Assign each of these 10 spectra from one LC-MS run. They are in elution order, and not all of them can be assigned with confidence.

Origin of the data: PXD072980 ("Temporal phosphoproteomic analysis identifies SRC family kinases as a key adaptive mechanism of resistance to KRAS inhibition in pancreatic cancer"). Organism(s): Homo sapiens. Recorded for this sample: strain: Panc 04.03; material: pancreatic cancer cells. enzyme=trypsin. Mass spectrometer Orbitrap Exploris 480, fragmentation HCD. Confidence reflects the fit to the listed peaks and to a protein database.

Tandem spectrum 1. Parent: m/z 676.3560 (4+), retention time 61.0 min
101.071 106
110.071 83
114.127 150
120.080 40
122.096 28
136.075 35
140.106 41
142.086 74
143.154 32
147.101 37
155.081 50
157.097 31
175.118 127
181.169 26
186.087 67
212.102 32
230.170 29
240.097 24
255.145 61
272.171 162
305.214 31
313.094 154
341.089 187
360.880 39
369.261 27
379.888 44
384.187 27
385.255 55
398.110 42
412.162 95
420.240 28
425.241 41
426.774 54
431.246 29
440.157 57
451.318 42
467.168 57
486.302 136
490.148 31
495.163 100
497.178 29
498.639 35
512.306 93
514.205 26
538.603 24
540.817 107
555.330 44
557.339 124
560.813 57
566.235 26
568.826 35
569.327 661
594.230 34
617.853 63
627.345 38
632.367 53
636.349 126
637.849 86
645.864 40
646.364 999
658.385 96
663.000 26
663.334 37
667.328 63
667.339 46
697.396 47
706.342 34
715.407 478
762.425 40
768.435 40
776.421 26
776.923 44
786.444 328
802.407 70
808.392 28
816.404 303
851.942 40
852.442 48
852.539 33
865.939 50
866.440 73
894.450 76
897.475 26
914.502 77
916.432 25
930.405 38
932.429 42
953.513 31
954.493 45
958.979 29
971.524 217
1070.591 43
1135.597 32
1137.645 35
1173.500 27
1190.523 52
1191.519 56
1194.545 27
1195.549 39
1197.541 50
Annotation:
| m/z | ion |
|---|---|
| 175.118 | y1 +R |
| 272.171 | y2 +P |
| 385.255 | y3 +L |
| 486.302 | y4 +T |
| 557.339 | y5 +A |
| 658.385 | y6 +T |
| 715.407 | y7 +G |
| 786.444 | y8 +A |
| 914.502 | y9 +Q |
| 971.524 | y10 +G |
| 1070.591 | y11 +V |
| 369.261 | b1^2 +[TMTpro]-K[TMTpro] |
| 852.539 | b2 +N[Deamidated] |
| 426.774 | b2^2 |
| 512.306 | b4^2 +GN |
| 540.817 | b5^2 +G |
| 1137.645 | b6 +G |
| 569.327 | b6^2 |
| 617.853 | b7^2 +P |
| 646.364 | b8^2 +G |
| 816.404 | b10^2 +PY[Phospho] |
| 865.939 | b11^2 +V |
| 894.450 | b12^2 +G |
| 255.145 | y2-NH3 |
| 697.396 | y7-H2O |
| 768.435 | y8-H2O |
| 897.475 | y9-NH3 |
| 953.513 | y10-H2O |
| 954.493 | y10-NH3 |
| 916.432 | y19-H2O^2 |
| 560.813 | b6-NH3^2 |
| 637.849 | b8-NH3^2 |
| 155.081 | internal-GP |
| 157.097 | internal-VG |
| 186.087 | internal-GQ |
| 212.102 | internal-GGP |
| 313.094 | internal-PY[Phospho]-CO |
| 341.089 | internal-PY[Phospho] |
| 398.110 | internal-GPY[Phospho] |
| 440.157 | internal-PY[Phospho]V |
| 495.163 | internal-PGPY[Phospho] |
| 497.178 | internal-GPY[Phospho]V |
| 594.230 | internal-PGPY[Phospho]V |
| 101.071 | Imm-Q |
| 136.075 | Imm-Y |
| 305.214 | intact tag |
| 866.440 | b11^2 iso1 |
ID: [TMTpro]-K[TMTpro]N[Deamidated]GNGGPGPY[Phospho]VGQAGTATLPR as its M+1 isotope [very likely]
Monoisotopic mass: 2700.3882 Da; Bonds covered: 18 of 20

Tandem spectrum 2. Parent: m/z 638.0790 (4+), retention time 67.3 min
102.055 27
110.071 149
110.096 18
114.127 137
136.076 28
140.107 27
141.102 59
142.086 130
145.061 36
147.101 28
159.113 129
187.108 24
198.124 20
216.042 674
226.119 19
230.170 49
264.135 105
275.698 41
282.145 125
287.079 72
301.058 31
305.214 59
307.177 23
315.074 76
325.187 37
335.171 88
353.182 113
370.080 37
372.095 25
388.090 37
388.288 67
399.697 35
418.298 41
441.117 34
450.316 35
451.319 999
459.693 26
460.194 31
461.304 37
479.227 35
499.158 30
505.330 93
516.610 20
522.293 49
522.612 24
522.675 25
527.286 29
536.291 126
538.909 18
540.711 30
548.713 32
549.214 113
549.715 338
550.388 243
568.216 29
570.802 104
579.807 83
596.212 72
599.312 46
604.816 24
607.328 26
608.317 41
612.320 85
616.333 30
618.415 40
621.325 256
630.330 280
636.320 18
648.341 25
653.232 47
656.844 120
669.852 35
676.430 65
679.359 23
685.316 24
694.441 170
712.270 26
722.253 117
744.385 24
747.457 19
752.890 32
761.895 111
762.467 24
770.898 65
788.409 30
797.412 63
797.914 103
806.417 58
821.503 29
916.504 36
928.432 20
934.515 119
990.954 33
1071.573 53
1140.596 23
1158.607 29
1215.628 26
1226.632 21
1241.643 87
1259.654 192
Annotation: none made
ID: none found

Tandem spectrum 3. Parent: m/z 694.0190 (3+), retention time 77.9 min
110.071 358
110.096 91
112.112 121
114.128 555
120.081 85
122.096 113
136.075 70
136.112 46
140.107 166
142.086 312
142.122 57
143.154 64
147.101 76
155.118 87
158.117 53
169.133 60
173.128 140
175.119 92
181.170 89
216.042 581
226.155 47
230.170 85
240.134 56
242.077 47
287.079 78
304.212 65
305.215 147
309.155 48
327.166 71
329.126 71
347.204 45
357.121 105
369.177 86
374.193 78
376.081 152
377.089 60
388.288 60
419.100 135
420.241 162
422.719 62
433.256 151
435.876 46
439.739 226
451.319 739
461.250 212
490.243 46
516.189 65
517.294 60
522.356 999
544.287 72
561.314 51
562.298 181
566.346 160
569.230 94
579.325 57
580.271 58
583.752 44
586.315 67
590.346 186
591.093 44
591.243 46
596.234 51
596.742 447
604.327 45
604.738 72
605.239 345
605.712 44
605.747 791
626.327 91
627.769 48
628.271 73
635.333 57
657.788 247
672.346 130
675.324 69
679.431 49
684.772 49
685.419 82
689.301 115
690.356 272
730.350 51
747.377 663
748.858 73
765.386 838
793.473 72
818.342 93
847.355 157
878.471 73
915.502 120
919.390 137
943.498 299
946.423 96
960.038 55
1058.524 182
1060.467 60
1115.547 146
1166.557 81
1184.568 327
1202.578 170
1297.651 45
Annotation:
| m/z | ion |
|---|---|
| 451.319 | y1 +K[TMTpro] |
| 566.346 | y2 +D |
| 679.431 | y3 +L |
| 793.473 | y4 +N |
| 420.241 | b1 +[TMTpro]-D |
| 517.294 | b2 +P |
| 604.327 | b3 +S |
| 847.355 | b4 +Y[Phospho] |
| 946.423 | b5 +V |
| 1060.467 | b6 +N |
| 586.315 | b3-H2O |
| 136.075 | Imm-Y |
| 216.042 | Imm-Y(ph) |
| 305.215 | intact tag |
ID: [TMTpro]-DPSY[Phospho]VNVQNLDK[TMTpro] [very likely]
Monoisotopic mass: 2079.0535 Da; Bonds covered: 10 of 11

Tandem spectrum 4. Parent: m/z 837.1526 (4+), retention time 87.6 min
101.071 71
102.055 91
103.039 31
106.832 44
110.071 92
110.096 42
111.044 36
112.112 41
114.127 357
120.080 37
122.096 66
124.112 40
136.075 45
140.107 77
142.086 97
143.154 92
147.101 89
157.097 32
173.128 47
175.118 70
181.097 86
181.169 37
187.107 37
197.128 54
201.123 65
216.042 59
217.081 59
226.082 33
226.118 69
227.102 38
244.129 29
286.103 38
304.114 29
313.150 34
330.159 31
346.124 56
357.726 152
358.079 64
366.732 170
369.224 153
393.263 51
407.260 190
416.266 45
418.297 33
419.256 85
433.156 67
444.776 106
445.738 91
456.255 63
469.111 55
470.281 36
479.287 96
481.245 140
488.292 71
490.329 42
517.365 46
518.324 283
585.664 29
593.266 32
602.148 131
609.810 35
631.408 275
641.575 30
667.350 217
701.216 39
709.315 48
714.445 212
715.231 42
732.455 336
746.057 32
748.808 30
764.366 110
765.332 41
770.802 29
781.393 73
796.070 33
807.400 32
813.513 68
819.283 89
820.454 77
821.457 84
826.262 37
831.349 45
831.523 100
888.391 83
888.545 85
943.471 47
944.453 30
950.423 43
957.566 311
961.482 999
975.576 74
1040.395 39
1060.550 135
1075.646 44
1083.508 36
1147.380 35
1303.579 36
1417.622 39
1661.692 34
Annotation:
| m/z | ion |
|---|---|
| 175.118 | y1 +R |
| 369.224 | y3 +PP |
| 456.255 | y4 +S |
| 667.350 | y6 +PN |
| 781.393 | y7 +N |
| 419.256 | b1 +[TMTpro]-N |
| 518.324 | b2 +V |
| 631.408 | b3 +L |
| 732.455 | b4 +T |
| 831.523 | b5 +V |
| 888.545 | b6 +G |
| 975.576 | b7 +S |
| 764.366 | y7-NH3 |
| 961.482 | y9-CH4SO |
| 1060.550 | y10-CH4SO |
| 1303.579 | y11-CH4SO |
| 1417.622 | y12-CH4SO |
| 1661.692 | y14-CH4SO |
| 714.445 | b4-H2O |
| 813.513 | b5-H2O |
| 957.566 | b7-H2O |
| 490.329 | a2 |
| 226.118 | internal-VGS-H2O |
| 244.129 | internal-VGS |
| 286.103 | internal-SSE-H2O |
| 304.114 | internal-SSE |
| 346.124 | internal-SEE |
| 433.156 | internal-SSEE |
| 602.148 | internal-DENY[Phospho] |
| 102.055 | Imm-E |
| 136.075 | Imm-Y |
| 216.042 | Imm-Y(ph) |
ID: [TMTpro]-NVLTVGSVSSEELDENY[Phospho]VPM[Oxidation]NPNSPPR as its M+1 isotope [very likely]
Monoisotopic mass: 3343.5604 Da; Bonds covered: 12 of 26

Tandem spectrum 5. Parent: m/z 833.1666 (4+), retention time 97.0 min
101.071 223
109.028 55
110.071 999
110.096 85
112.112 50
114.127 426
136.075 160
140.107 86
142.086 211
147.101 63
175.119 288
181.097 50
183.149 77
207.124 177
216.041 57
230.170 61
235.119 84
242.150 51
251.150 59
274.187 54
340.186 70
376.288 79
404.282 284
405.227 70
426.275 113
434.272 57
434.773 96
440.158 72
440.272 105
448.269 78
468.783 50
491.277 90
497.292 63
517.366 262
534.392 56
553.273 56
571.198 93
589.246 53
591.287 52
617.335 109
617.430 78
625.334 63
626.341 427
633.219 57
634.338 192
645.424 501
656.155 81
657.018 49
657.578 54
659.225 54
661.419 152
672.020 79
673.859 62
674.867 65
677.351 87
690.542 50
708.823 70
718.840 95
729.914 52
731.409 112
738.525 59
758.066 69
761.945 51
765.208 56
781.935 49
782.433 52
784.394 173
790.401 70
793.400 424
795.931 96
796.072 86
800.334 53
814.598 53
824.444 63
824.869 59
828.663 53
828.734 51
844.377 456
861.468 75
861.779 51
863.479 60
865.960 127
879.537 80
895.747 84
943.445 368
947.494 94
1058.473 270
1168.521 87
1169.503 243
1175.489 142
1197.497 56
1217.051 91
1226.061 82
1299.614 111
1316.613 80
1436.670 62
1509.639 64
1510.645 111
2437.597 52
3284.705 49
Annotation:
| m/z | ion |
|---|---|
| 175.119 | y1 +R |
| 274.187 | y2 +V |
| 404.282 | b1 +[TMTpro]-V |
| 517.366 | b2 +I |
| 645.424 | b3 +Q |
| 879.537 | b5 +PH |
| 440.272 | b5^2 |
| 468.783 | b6^2 +G |
| 497.292 | b7^2 +G |
| 626.341 | b10^2 +GSN |
| 674.867 | b11^2 +P |
| 731.409 | b12^2 +L |
| 795.931 | b13^2 +E |
| 824.444 | b14^2 +G |
| 672.020 | b17^3 +TQH |
| 1217.051 | y22-NH3^2 |
| 617.335 | b10-H2O^2 |
| 865.960 | b15-H2O^2 |
| 376.288 | a1 |
| 617.430 | a3 |
| 828.663 | precursor-NH3^4 |
| 340.186 | internal-PLE |
| 440.158 | internal-VPY[Phospho] |
| 101.071 | Imm-Q |
| 110.071 | Imm-H |
| 136.075 | Imm-Y |
| 216.041 | Imm-Y(ph) |
ID: [TMTpro]-VIQPHGGGSNPLEGTQHLQDVPY[Phospho]VM[Oxidation]VR as its M+1 isotope [very likely]
Monoisotopic mass: 3327.6396 Da; Bonds covered: 14 of 26

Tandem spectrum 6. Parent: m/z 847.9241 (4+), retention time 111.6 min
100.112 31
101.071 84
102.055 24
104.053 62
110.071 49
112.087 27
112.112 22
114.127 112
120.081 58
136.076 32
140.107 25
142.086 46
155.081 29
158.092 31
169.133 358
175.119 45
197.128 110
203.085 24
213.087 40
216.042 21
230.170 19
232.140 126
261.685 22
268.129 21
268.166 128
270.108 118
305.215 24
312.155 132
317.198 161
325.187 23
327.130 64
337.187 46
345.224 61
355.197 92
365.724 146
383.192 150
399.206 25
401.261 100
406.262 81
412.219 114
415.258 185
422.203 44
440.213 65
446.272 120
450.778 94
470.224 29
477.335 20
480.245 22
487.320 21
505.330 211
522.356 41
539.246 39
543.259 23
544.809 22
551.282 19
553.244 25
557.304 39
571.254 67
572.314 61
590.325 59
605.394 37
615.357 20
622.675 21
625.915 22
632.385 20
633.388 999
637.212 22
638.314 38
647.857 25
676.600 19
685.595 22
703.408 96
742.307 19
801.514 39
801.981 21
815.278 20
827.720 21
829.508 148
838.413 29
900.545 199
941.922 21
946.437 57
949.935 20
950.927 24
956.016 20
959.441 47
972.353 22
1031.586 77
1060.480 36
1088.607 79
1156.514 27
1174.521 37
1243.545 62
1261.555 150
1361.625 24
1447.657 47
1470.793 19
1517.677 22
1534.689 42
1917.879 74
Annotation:
| m/z | ion |
|---|---|
| 175.119 | y1 +R |
| 232.140 | y2 +G |
| 345.224 | y3 +L |
| 446.272 | y4 +T |
| 406.262 | b1 +[TMTpro]-T |
| 505.330 | b2 +V |
| 633.388 | b3 +Q |
| 829.508 | b5 +PV |
| 900.545 | b6 +A |
| 158.092 | y1-NH3 |
| 557.304 | y5-NH3 |
| 571.254 | y9-NH3^2 |
| 487.320 | b2-H2O |
| 477.335 | a2 |
| 605.394 | a3 |
| 801.514 | a5 |
| 268.166 | internal-PVA |
| 270.108 | internal-GPD |
| 312.155 | internal-PVD |
| 325.187 | internal-VQP |
| 327.130 | internal-GPDG |
| 383.192 | internal-PDGL |
| 470.224 | internal-PVDAS |
| 480.245 | internal-PDGLP |
| 101.071 | Imm-Q |
| 104.053 | Imm-M |
| 112.087 | Imm-R-NH3 |
| 136.076 | Imm-Y |
| 216.042 | Imm-Y(ph) |
| 305.215 | intact tag |
ID: [TMTpro]-TVQPVAM[Oxidation]GPDGLPVDASSVSNNY[Phospho]IQTLGR as its M+2 isotope [toss-up]; [TMTpro]-TVQPVAMGPDGLP[Oxidation]VDAS[Phospho]SVSNNYIQTLGR as its M+2 isotope [long shot]

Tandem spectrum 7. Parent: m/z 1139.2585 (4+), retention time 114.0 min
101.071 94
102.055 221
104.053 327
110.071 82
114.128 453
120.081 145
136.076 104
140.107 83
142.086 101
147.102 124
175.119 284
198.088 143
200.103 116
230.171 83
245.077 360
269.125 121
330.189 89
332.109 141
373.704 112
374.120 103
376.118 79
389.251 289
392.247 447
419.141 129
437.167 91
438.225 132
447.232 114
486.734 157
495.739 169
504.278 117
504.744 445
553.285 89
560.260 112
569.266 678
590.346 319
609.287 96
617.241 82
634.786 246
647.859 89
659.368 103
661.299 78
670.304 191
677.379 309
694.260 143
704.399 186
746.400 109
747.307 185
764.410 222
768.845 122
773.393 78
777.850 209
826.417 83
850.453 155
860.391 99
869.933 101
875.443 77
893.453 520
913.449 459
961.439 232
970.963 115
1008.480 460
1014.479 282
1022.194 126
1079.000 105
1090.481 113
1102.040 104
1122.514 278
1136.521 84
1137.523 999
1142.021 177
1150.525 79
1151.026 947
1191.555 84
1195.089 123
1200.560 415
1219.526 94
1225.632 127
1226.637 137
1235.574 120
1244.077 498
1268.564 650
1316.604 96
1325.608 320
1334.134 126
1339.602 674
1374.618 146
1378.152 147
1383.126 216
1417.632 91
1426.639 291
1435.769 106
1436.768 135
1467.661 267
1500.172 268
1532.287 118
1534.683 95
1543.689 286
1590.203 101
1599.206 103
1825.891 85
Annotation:
| m/z | ion |
|---|---|
| 175.119 | y1 +R |
| 389.251 | y3 +TI |
| 504.278 | y4 +D |
| 747.307 | y5 +Y[Phospho] |
| 860.391 | y6 +I |
| 961.439 | y7 +T |
| 1090.481 | y8 +E |
| 1219.526 | y9 +E |
| 826.417 | y10^2 +K[TMTpro] |
| 869.933 | y11^2 +S |
| 1825.891 | y12 +S |
| 913.449 | y12^2 |
| 970.963 | y13^2 +D |
| 1014.479 | y14^2 +S |
| 1079.000 | y15^2 +E |
| 1122.514 | y16^2 +S |
| 1151.026 | y17^2 +G |
| 1200.560 | y18^2 +V |
| 1244.077 | y19^2 +S |
| 1325.608 | y20^2 +Y |
| 1383.126 | y21^2 +D |
| 1426.639 | y22^2 +S |
| 1500.172 | y23^2 +F |
| 1543.689 | y24^2 +S |
| 392.247 | b1 +[TMTpro]-S |
| 590.346 | b3 +PT |
| 677.379 | b4 +S |
| 764.410 | b5 +S |
| 893.453 | b6 +E |
| 1008.480 | b7 +D |
| 1137.523 | b8 +E |
| 1268.564 | b9 +M |
| 1339.602 | b10 +A |
| 1467.661 | b11 +Q |
| 1142.021 | y17-H2O^2 |
| 1191.555 | y18-H2O^2 |
| 1235.574 | y19-NH3^2 |
| 1316.604 | y20-H2O^2 |
| 1374.618 | y21-NH3^2 |
| 1417.632 | y22-H2O^2 |
| 1534.683 | y24-H2O^2 |
| 1599.206 | y25-NH3^2 |
| 659.368 | b4-H2O |
| 746.400 | b5-H2O |
| 875.443 | b6-H2O |
| 200.103 | internal-AQ |
| 245.077 | internal-ED |
| 332.109 | internal-SED |
| 374.120 | internal-EDE |
| 376.118 | internal-DEM |
| 419.141 | internal-SSED |
| 437.167 | internal-SFSD |
| 617.241 | internal-PTSSED |
| 101.071 | Imm-Q |
| 102.055 | Imm-E |
| 104.053 | Imm-M |
| 120.081 | Imm-F |
| 136.076 | Imm-Y |
ID: [TMTpro]-SPTSSEDEMAQSFSDYSVGSESDSSK[TMTpro]EETIY[Phospho]DTIR as its M+1 isotope [near certain]
Monoisotopic mass: 4552.0133 Da; Bonds covered: 32 of 34

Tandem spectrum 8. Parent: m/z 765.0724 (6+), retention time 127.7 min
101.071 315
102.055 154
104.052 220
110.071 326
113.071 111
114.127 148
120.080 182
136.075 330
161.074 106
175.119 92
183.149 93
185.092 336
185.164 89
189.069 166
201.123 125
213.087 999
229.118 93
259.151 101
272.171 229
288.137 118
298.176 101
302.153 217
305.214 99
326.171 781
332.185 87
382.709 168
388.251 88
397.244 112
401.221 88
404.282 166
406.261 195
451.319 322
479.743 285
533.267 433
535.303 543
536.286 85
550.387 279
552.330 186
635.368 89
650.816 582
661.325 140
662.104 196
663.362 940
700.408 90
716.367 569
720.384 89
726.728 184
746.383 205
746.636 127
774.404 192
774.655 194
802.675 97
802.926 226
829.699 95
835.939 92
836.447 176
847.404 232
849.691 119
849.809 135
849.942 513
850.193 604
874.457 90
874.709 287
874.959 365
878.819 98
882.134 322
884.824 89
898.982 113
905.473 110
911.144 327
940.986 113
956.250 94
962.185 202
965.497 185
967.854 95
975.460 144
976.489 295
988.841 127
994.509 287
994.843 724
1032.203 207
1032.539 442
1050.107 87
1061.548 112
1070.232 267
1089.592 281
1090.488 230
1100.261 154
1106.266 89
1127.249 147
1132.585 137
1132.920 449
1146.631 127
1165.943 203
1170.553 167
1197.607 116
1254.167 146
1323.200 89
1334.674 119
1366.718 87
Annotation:
| m/z | ion |
|---|---|
| 175.119 | y1 +R |
| 272.171 | y2 +P |
| 1170.553 | y10 |
| 898.982 | y13^2 +PPK[TMTpro] |
| 726.728 | y16^3 +PQR |
| 1254.167 | y19^2 +SEL |
| 836.447 | y19^3 |
| 882.134 | y20^3 +H |
| 911.144 | y21^3 +S |
| 965.497 | y22^3 +Y |
| 1032.203 | y24^3 +LS |
| 1132.585 | y27^3 +GML |
| 406.261 | b1 +[TMTpro]-T |
| 535.303 | b2 +E |
| 663.362 | b3 +Q |
| 976.489 | b6 +TPD |
| 994.509 | b24^3 |
| 635.368 | a3 |
| 288.137 | internal-VGM |
| 298.176 | internal-VTP |
| 302.153 | internal-GML |
| 326.171 | internal-PDL |
| 401.221 | internal-LVGM |
| 101.071 | Imm-Q |
| 102.055 | Imm-E |
| 104.052 | Imm-M |
| 110.071 | Imm-H |
| 136.075 | Imm-Y |
| 305.214 | intact tag |
| 994.843 | b24^3 iso1 |
| 1032.539 | y24^3 iso1 |
| 1132.920 | y27^3 iso1 |
ID: [TMTpro]-TEQTPDLVGMLLSYSHSELPQRPPK[TMTpro]PAIY[Phospho]SSVTPR as its M+2 isotope [near certain]
Monoisotopic mass: 4582.3792 Da; Bonds covered: 16 of 34

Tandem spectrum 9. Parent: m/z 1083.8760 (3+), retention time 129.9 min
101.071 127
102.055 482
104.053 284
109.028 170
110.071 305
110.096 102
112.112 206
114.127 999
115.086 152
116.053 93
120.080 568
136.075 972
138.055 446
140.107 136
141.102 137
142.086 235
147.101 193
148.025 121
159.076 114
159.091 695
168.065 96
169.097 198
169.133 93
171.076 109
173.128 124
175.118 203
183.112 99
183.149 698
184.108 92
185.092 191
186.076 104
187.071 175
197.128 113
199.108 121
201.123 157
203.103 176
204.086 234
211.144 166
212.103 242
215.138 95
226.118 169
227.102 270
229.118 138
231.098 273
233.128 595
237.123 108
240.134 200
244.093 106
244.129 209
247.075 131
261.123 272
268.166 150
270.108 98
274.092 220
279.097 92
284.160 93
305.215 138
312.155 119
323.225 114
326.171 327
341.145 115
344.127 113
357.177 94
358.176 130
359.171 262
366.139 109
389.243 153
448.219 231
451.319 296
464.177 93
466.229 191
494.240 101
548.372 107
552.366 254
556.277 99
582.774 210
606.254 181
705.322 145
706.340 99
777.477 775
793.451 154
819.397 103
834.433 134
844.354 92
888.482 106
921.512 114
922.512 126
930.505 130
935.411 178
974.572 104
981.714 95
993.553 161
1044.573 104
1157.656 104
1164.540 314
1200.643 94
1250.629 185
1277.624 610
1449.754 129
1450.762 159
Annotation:
| m/z | ion |
|---|---|
| 451.319 | y1 +K[TMTpro] |
| 552.366 | y2 +T |
| 777.477 | y4 +PQ |
| 389.243 | y4^2 |
| 993.553 | y6 +SE |
| 1449.754 | y10 |
| 793.451 | b4 |
| 921.512 | b5 +Q |
| 1164.540 | b6 +Y[Phospho] |
| 1277.624 | b7 +L |
| 326.171 | internal-PLD |
| 359.171 | internal-PNF |
| 101.071 | Imm-Q |
| 102.055 | Imm-E |
| 104.053 | Imm-M |
| 120.080 | Imm-F |
| 136.075 | Imm-Y |
| 305.215 | intact tag |
| 922.512 | b5 iso1 |
| 1450.762 | y10 iso1 |
ID: [TMTpro]-FNLNQY[Phospho]LPNFYPLDMSEPQTK[TMTpro] as its M+2 isotope [very likely]
Monoisotopic mass: 3246.5958 Da; Bonds covered: 9 of 20

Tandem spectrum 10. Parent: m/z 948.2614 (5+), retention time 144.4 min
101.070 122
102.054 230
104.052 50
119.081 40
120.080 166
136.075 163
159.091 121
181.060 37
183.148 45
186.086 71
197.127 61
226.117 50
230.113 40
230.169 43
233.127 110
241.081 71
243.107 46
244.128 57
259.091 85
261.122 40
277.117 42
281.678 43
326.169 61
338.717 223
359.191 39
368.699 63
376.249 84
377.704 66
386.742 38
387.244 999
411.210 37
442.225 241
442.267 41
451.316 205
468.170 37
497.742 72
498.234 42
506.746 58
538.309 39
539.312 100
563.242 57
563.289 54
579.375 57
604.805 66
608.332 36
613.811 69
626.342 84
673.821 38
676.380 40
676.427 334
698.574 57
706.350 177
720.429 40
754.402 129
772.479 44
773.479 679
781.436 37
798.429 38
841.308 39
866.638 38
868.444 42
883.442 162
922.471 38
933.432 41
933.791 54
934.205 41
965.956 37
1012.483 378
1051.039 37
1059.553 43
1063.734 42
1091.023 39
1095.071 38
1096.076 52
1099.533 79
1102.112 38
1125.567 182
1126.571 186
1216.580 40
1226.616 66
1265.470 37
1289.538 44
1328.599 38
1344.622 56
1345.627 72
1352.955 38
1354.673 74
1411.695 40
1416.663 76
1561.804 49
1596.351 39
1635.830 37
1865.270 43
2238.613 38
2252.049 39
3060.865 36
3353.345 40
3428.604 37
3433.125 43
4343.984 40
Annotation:
| m/z | ion |
|---|---|
| 451.316 | y1 +K[TMTpro] |
| 579.375 | y2 +Q |
| 676.427 | y3 +P |
| 338.717 | y3^2 |
| 773.479 | y4 +P |
| 387.244 | y4^2 |
| 281.678 | y2-NH3^2 |
| 226.117 | internal-AGP |
| 101.070 | Imm-Q |
| 102.054 | Imm-E |
| 104.052 | Imm-M |
| 120.080 | Imm-F |
| 136.075 | Imm-Y |
| 159.091 | Imm-W |
ID: [TMTpro]-FLSTY[Phospho]DGAETLC[Carbamidomethyl]LEDIYTENVLEVWADVGM[Oxidation]AGPPQK[TMTpro] as its M+1 isotope [toss-up]